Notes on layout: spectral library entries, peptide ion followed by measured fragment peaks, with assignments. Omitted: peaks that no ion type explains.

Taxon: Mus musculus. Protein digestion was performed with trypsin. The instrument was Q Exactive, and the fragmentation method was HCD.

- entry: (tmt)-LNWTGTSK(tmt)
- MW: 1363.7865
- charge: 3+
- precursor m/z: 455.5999
141.066  8 "internal-TG-18"
159.077  7 "internal-TG"
159.091  60 "immonium W"
223.152  6 "y2-18(2+)"
230.170  100 "whole tag"
232.157  7 "y2(2+)"
302.186  12 "y4-18(2+)"
315.259  17 "a1"
343.254  35 "b1"
376.275  81 "y1"
429.302  13 "a2"
445.297  5 "y2-18"
457.296  87 "b2"
463.307  76 "y2"
564.354  12 "y3"
603.366  24 "y4-18"
615.379  25 "a3"
621.375  41 "y4"
643.375  19 "b3"
704.414  4 "y5-18"
744.420  5 "b4"
Certainty: highly likely, 90%

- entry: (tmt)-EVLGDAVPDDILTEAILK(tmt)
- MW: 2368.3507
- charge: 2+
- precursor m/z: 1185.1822
213.087  4 "internal-PD"
230.170  79 "whole tag"
231.097  3 "internal-TE"
302.134  5 "internal-TEA"
328.113  29 "internal-PDD"
331.217  19 "a1"
359.212  65 "b1"
376.275  63 "y1"
415.218  4 "internal-LTEA"
430.286  17 "a2"
441.197  15 "internal-PDDI"
458.280  55 "b2"
489.359  45 "y2"
543.369  5 "a3"
554.281  9 "internal-PDDIL"
571.364  31 "b3"
602.443  19 "y3"
628.386  11 "b4"
673.480  24 "y4"
743.412  100 "b5"
786.455  6 "a6"
802.522  9 "y5"
814.449  76 "b6"
885.522  12 "a7"
903.570  14 "y6"
913.517  70 "b7"
1016.654  7 "y7"
1125.596  5 "b9"
1129.738  7 "y8"
1130.742  8 "y8 isotope"
1240.623  12 "b10"
1244.763  5 "y9"
1245.768  6 "y9 isotope"
1353.715  4 "b11"
1456.844  22 "y11"
1457.847  31 "y11 isotope"
1626.952  4 "y13"
1627.952  7 "y13 isotope"
Certainty: almost certain, 99%

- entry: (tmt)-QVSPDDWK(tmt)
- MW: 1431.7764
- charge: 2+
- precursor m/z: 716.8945
230.170  100 "whole tag"
328.113  5 "internal-PDD"
330.233  25 "a1"
358.228  72 "b1"
376.275  29 "y1"
429.301  13 "a2"
457.296  35 "b2"
516.333  5 "a3"
526.319  3 "b3-18"
544.328  30 "b3"
562.354  75 "y2"
677.380  23 "y3"
707.886  3 "prec-18(2+)"
708.382  4 "prec-17(2+)"
756.407  16 "b5"
792.406  3 "y4"
871.434  35 "b6"
889.459  29 "y5"
976.491  22 "y6"
1057.519  4 "b7"
1075.559  14 "y7"
Certainty: almost certain, 99%

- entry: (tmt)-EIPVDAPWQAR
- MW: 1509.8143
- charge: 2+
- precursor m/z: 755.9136
101.071  3 "immonium Q"
112.087  2 "immonium R-17"
158.092  5 "y1-17"
159.091  3 "immonium W"
169.097  2 "internal-AP"
169.133  3 "internal-PV-28"
175.119  21 "y1"
197.128  2 "internal-PV"
229.129  2 "y2-17"
230.170  30 "whole tag"
246.156  4 "y2"
256.144  5 "internal-PW-28"
284.139  10 "internal-PW"
312.155  7 "internal-PVD"
315.145  2 "internal-WQ"
331.217  26 "a1"
355.176  2 "internal-APW"
357.188  4 "y3-17"
359.212  100 "b1"
374.214  2 "y3"
383.192  4 "internal-PVDA"
412.197  10 "internal-PWQ"
444.301  21 "a2"
472.296  44 "b2"
483.234  6 "internal-APWQ"
569.349  3 "b3"
640.319  8 "y5-17"
657.346  11 "y5"
668.417  5 "b4"
711.356  6 "y6-17"
728.383  93 "y6"
783.443  34 "b5"
826.382  2 "y7-17"
843.410  6 "y7"
854.481  18 "b6"
942.471  2 "y8"
1022.503  3 "y9-17"
1039.530  44 "y9"
1152.615  11 "y10"
Certainty: almost certain, 99%

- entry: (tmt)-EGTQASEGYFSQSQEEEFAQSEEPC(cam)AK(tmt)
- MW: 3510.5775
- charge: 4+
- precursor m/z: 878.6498
101.071  11 "immonium Q"
102.055  13 "immonium E"
120.081  56 "immonium F"
136.076  52 "immonium Y"
189.087  5 "internal-SE-28"
198.087  7 "internal-SQ-18"
199.071  12 "internal-SE-18"
200.103  6 "internal-QA"
216.098  15 "internal-SQ"
217.082  12 "internal-SE"
230.096  7 "internal-PC(cam)-28"
230.170  25 "whole tag"
241.082  13 "internal-EE-18"
258.091  10 "internal-PC(cam)"
258.106  4 "internal-QE"
259.092  13 "internal-EE"
274.105  4 "internal-SEG"
304.175  5 "y3(2+)"
327.129  7 "internal-SQE-18"
328.113  5 "internal-SEE-18"
345.139  7 "internal-SQE"
346.123  4 "internal-SEE"
352.701  44 "y4(2+)"
376.275  32 "y1"
447.312  30 "y2"
517.281  7 "b3"
607.342  23 "y3"
645.340  19 "b4"
704.395  100 "y4"
716.376  24 "b5"
785.397  4 "b6-18"
803.408  13 "b6"
815.427  6 "y5-18"
833.437  12 "y5"
932.450  18 "b7"
962.479  7 "y6"
989.471  41 "b8"
1049.513  11 "y7"
1124.539  11 "a9"
1152.535  27 "b9"
1248.607  5 "y9"
1299.604  11 "b10"
Certainty: almost certain, 99%